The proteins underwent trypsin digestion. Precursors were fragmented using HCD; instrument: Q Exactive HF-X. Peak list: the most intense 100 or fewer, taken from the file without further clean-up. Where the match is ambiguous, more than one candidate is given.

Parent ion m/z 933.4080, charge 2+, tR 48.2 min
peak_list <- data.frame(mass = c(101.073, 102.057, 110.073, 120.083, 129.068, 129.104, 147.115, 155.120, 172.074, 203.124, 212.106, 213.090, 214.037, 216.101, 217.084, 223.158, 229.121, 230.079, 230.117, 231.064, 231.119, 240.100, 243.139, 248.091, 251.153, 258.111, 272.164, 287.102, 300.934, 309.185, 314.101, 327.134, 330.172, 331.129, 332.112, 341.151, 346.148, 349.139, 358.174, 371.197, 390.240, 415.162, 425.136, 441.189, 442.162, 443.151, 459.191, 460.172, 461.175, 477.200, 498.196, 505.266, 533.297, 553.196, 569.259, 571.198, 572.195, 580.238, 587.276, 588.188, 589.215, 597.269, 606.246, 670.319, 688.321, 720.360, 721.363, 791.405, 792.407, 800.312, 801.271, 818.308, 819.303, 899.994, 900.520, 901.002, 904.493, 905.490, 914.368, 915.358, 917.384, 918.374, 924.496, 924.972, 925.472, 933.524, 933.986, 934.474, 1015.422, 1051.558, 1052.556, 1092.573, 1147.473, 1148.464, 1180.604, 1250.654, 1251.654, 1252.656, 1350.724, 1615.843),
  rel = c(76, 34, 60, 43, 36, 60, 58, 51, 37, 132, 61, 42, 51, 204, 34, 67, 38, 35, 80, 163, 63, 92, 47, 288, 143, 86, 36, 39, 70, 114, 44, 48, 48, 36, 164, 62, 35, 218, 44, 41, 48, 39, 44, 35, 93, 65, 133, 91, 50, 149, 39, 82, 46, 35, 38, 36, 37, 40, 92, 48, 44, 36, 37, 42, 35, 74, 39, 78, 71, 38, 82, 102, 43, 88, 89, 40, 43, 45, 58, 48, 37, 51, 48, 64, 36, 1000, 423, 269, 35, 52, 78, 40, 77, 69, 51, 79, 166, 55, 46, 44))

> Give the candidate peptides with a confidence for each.
VMDDNNELTDLEQTND
Chance of being right: 0.90

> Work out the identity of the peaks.
248.091 [y(2)], 349.139 [y(3)], 477.200 [y(4)], 606.246 [y(5)], 346.148 [b(3)], 818.308 [b(7)], 1147.473 [b(10)], 230.079 [y(2)-H2O], 231.064 [y(2)-NH3], 331.129 [y(3)-H2O], 332.112 [y(3)-NH3], 459.191 [y(4)-H2O], 460.172 [y(4)-NH3], 589.215 [y(5)-NH3], 918.374 [y(8)-NH3], 914.368 [b(8)-NH3], 1015.422 [b(9)-NH3], 203.124 [a(2)], 330.172 [int LTD], 371.197 [int LEQ], 101.073 [Imm-Q], 102.057 [Imm-E], 461.175 [y(4)-NH3 iso1]

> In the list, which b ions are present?
b3, b7 and b10.

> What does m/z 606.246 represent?
The ion at m/z 606.246 is y(5), corresponding to the last 5 residues (EQTND), charge 1+.

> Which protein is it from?
Exodeoxyribonuclease 7 small subunit (xseB, A0A9Q3SXJ4, Leuconostoc gasicomitatum), residues 59 to 74.

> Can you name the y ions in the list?
y2, y3, y4 and y5.